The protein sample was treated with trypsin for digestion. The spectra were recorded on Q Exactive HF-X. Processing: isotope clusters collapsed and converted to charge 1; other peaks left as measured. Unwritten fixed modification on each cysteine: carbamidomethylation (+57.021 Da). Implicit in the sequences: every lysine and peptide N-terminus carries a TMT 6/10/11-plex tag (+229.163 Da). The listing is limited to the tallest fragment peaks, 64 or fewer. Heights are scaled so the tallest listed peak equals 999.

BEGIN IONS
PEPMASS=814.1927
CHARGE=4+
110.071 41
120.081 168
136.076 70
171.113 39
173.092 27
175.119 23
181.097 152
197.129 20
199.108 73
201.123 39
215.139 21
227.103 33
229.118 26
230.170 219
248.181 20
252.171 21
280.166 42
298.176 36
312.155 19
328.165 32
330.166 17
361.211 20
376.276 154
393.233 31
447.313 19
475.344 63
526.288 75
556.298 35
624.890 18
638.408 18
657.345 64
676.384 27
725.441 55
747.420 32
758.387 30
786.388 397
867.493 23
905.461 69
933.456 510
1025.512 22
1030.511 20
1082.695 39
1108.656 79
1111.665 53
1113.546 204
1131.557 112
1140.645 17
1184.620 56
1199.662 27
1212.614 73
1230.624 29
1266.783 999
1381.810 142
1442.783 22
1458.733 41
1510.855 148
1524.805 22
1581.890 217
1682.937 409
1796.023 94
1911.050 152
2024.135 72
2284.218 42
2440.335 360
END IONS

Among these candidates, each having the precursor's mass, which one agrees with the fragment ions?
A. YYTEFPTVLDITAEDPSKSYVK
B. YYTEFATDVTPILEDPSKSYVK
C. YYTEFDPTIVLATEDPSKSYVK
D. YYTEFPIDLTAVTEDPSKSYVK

Final answer: A, YYTEFPTVLDITAEDPSKSYVK. Count of matched b and y ions: 22 for A, 13 for B, 16 for C and 14 for D.

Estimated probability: 0.99
Labelled peaks: 120.081 imm. F; 136.076 imm. Y; 171.113 internal PT-CO; 173.092 internal TA; 181.097 internal PT-H2O; 197.129 internal IT-H2O; 199.108 internal PT; 201.123 internal TV; 215.139 internal IT; 229.118 internal LD; 230.170 whole tag; 280.166 internal PTV-H2O; 298.176 internal PTV; 312.155 internal DIT-H2O; 330.166 internal DIT; 376.276 y1; 393.233 b1; 475.344 y2; 526.288 internal PTVLD; 556.298 b2; 624.890 y7-H2O++; 638.408 y3; 657.345 b3; 725.441 y4; 747.420 y9-NH3++; 786.388 b4; 905.461 a5; 933.456 b5; 1030.511 b6; 1082.695 y5; 1113.546 b7-H2O; 1131.557 b7; 1212.614 b8-H2O; 1230.624 b8; 1266.783 y7; 1381.810 y8; 1458.733 b10; 1510.855 y9; 1581.890 y10; 1682.937 y11; 1796.023 y12; 1911.050 y13; 2024.135 y14